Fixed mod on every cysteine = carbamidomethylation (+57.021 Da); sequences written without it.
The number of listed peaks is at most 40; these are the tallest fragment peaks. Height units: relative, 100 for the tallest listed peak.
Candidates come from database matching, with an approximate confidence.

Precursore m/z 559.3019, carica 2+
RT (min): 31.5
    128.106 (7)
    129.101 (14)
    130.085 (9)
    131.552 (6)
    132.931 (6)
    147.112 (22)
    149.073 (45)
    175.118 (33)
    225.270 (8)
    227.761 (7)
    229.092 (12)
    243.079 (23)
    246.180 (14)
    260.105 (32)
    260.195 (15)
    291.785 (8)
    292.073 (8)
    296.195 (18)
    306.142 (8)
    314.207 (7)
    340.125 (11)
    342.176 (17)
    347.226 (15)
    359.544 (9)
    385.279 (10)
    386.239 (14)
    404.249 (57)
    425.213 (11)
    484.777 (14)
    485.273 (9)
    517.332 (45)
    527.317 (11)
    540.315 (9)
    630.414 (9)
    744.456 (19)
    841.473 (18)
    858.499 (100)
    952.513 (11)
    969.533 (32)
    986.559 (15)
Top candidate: MQNNLLGSLK
Probability correct: 99%
Runners-up: -
Mods: none; Elemental formula: C47H84N14O15S; Cleavages seen: 9 of 9; Organism: Flavobacterium johnsoniae; Measured neutral mass: 1116.589 Da; Termini: one end was not made by the enzyme
Assignments: y1-18 129.101; y1-17 130.085; y1 147.112; int NN 229.092; b2-17 243.079; b2 260.105; y2 260.195; int NNL 342.176; y3 347.226; y4-18 386.239; y4 404.249; y9-18^2+ 484.777; y9-17^2+ 485.273; y5 517.332; y6 630.414; y7 744.456; y8-17 841.473; y8 858.499; y9-17 969.533; y9 986.559

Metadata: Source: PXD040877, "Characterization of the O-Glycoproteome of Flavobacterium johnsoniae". Sample species: Flavobacterium johnsoniae UW101. Recorded for this sample: strain: UW101; material: soluble fraction; extract: SDS-PAGE gel bands, trypsin digest. The proteins had been digested by trypsin. For these measurements the instrument was Orbitrap Fusion Lumos.